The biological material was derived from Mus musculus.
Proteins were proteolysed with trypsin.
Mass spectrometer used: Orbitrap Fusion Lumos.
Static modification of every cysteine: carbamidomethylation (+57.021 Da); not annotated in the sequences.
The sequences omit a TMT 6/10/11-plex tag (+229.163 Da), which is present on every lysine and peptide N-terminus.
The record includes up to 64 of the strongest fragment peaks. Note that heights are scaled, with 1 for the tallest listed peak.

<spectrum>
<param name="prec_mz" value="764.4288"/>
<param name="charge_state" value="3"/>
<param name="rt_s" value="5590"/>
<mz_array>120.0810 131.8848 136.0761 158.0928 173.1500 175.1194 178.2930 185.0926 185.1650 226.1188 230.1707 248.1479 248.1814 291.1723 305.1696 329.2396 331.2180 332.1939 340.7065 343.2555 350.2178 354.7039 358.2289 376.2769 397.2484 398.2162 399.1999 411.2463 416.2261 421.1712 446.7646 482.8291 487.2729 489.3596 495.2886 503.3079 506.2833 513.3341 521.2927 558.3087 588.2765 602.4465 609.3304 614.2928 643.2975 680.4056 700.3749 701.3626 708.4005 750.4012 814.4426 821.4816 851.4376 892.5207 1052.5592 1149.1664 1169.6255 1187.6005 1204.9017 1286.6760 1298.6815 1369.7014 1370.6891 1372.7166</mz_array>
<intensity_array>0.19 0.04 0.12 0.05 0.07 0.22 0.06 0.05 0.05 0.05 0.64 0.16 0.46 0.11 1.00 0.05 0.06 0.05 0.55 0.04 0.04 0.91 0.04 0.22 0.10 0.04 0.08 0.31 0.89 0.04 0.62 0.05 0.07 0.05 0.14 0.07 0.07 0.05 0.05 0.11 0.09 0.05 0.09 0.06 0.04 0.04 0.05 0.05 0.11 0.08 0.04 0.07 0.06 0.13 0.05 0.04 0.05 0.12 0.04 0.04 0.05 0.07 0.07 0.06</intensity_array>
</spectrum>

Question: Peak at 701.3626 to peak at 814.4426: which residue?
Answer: The distance between the peaks is 113.0800, which fits the residue mass of leucine or isoleucine (L/I), 113.0841.

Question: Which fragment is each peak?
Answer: 158.09 y1-NH3, 175.12 y1, 185.09 int PS, 230.17 whole tag, 248.15 b3++, 305.17 b4++, 354.70 b5++, 358.23 b2, 398.22 y4-H2O, 399.20 y4-NH3, 411.25 b6++, 416.23 y4, 446.76 b7++, 495.29 b3, 503.31 b8++, 588.28 y6, 609.33 b4, 680.41 a5, 700.37 y15++, 701.36 y7, 708.40 b5, 814.44 y8, 821.48 b6, 892.52 b7, 1187.60 y13, 1286.68 y14

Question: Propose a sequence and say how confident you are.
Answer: AGHNVIALVGGSTALLGDPSGR [99%]

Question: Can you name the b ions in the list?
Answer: b2, b3, b4, b5, b6, b7 and b8.